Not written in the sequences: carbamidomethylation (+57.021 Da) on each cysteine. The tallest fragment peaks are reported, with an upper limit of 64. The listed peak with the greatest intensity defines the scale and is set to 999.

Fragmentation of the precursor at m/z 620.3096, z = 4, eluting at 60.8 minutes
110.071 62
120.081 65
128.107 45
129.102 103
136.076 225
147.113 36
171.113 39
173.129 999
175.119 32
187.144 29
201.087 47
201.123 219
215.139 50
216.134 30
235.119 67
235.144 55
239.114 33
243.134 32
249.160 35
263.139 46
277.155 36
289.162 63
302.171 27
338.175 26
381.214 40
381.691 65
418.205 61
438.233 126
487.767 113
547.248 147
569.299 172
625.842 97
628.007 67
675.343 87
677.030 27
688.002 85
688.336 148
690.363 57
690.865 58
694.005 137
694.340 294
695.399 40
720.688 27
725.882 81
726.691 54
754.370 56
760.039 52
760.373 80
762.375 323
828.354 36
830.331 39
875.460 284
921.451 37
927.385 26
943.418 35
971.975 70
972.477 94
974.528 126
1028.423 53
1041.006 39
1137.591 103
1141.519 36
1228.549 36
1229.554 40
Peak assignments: 110.071 (imm(H)) | 120.081 (imm(F)) | 136.076 (imm(Y)) | 173.129 (a2) | 175.119 (y1) | 187.144 (internal IT-CO) | 201.087 (internal EA) | 201.123 (b2) | 215.139 (internal IT) | 216.134 (internal SK) | 235.119 (internal PH) | 235.144 (internal YV-CO) | 239.114 (internal HT) | 243.134 (internal EI) | 249.160 (internal IY-CO) | 263.139 (internal YV) | 277.155 (internal IY) | 289.162 (y3) | 302.171 (b3) | 338.175 (y6++) | 381.214 (b4-H2O) | 381.691 (y7++) | 418.205 (y4) | 438.233 (y8++) | 487.767 (y9++) | 547.248 (y5) | 569.299 (y10++) | 625.842 (y11++) | 675.343 (y6) | 690.363 (y12++) | 690.865 (y12++ isotope) | 694.005 (y18+++) | 694.340 (y18+++ isotope) | 725.882 (y13++) | 760.039 (y20+++) | 760.373 (y20+++ isotope) | 762.375 (y7) | 875.460 (y8) | 921.451 (y16++) | 971.975 (y17++) | 972.477 (y17++ isotope) | 974.528 (y9) | 1137.591 (y10) | 1228.549 (b11) | 1229.554 (b11 isotope)
Peptide call: SITPHTDFEAEIYVLSKEEGGR (prob. 99%)
Modifications: none
Molecular formula: C109H168N28O38
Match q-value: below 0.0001
From protein: Elongation factor Tu (tuf, A0AA86DX87)
Taxon: Sulfurospirillum multivorans
Neutral mass: 2477.209 Da

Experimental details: Organisms in this study: Sulfurospirillum multivorans and Sulfurospirillum cavolei NBRC 109482. Experimental condition: material: cells; extract: crude extract, short SDS gel cleanup. Enzyme: trypsin. The instrument in this experiment was Orbitrap Fusion; ions were fragmented by HCD.